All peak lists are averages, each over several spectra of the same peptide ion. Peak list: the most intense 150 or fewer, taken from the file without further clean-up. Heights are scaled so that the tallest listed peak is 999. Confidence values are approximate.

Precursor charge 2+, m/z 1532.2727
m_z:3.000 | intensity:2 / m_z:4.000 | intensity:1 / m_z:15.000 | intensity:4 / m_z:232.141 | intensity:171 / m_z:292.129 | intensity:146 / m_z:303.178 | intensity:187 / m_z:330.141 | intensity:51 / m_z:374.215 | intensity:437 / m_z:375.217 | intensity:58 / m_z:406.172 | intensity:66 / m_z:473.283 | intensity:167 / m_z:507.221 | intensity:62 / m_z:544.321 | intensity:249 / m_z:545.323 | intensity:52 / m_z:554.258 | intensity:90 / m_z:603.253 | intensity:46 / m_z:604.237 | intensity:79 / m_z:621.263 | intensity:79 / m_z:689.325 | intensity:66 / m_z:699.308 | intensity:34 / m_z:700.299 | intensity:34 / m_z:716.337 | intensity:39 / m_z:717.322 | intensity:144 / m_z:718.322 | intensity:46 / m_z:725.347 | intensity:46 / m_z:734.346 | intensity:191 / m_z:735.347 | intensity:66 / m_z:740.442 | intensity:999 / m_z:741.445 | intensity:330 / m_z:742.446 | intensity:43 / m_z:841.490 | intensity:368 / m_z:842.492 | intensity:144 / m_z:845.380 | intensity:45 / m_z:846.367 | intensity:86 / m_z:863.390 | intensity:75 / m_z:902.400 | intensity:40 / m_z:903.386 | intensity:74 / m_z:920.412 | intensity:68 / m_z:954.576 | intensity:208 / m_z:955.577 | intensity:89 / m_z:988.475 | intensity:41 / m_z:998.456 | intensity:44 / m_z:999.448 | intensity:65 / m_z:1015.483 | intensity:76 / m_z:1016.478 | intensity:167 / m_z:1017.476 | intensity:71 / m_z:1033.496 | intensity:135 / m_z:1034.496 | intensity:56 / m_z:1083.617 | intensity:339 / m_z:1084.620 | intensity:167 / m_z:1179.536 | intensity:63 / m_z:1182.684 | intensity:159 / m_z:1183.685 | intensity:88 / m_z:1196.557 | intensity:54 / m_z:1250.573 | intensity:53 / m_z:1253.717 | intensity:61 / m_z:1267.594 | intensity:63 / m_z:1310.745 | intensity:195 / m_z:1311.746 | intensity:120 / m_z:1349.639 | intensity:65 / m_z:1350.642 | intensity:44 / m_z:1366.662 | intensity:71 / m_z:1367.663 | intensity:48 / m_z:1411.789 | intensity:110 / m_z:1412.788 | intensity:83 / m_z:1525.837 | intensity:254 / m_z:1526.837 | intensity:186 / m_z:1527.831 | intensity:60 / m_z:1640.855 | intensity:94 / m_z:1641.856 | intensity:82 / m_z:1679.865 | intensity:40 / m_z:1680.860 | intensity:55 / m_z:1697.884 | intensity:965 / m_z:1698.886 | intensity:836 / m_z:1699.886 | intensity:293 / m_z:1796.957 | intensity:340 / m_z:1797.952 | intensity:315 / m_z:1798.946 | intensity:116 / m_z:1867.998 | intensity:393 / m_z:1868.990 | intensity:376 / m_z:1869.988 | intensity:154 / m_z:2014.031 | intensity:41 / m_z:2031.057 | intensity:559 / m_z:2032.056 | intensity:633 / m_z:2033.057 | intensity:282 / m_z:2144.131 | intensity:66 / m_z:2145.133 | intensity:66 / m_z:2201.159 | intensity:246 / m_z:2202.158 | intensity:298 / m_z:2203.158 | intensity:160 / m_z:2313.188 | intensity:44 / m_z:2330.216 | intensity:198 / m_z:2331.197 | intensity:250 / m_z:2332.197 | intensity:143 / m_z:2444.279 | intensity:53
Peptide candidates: {"YQNTNIEGIYAVGDNTGAVELTPVAVAAGR": "high"}
Mods: none; Molecular formula: C133H211N37O46; Explained intensity: 97%; Taxon: Escherichia coli; Residues whose order the peaks leave open: Y1-Q2, P23-V24, G29-R30
Interpreted peaks:
232.141  y2
292.129  b2
303.178  y3
330.141  internal NTN
374.215  y4
375.217  y4 13C
406.172  b3
473.283  y5
507.221  b4
544.321  y6
545.323  y6 13C
603.253  b5-H2O
604.237  b5-NH3
621.263  b5
716.337  b6-H2O
717.322  b6-NH3
718.322  b6-NH3 13C
734.346  b6
735.347  b6 13C
740.442  y8
741.445  y8 13C
742.446  y8 13C2
841.490  y9
842.492  y9 13C
845.380  b7-H2O
846.367  b7-NH3
863.390  b7
902.400  b8-H2O
903.386  b8-NH3
920.412  b8
954.576  y10
955.577  y10 13C
1015.483  b9-H2O
1016.478  b9-NH3
1017.476  b9-NH3 13C
1033.496  b9
1034.496  b9 13C
1083.617  y11
1084.620  y11 13C
1179.536  b10-NH3
1182.684  y12
1183.685  y12 13C
1196.557  b10
1250.573  b11-NH3
1253.717  y13
1267.594  b11
1310.745  y14
1311.746  y14 13C
1349.639  b12-NH3
1350.642  b12-NH3 13C
1366.662  b12
1367.663  b12 13C
1411.789  y15
1412.788  y15 13C
1525.837  y16
1526.837  y16 13C
1527.831  y16 13C2
1640.855  y17
1641.856  y17 13C
1679.865  y18-H2O
1680.860  y18-NH3
1697.884  y18
1698.886  y18 13C
1699.886  y18 13C2
1796.957  y19
1797.952  y19 13C
1798.946  y19 13C2
1867.998  y20
1868.990  y20 13C
1869.988  y20 13C2
2014.031  y21-NH3
2031.057  y21
2032.056  y21 13C
2033.057  y21 13C2
2144.131  y22
2145.133  y22 13C
2201.159  y23
2202.158  y23 13C
2203.158  y23 13C2
2313.188  y24-NH3
2330.216  y24
2331.197  y24 13C
2332.197  y24 13C2

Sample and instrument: Sample species: Escherichia coli. Acquired with HCD fragmentation.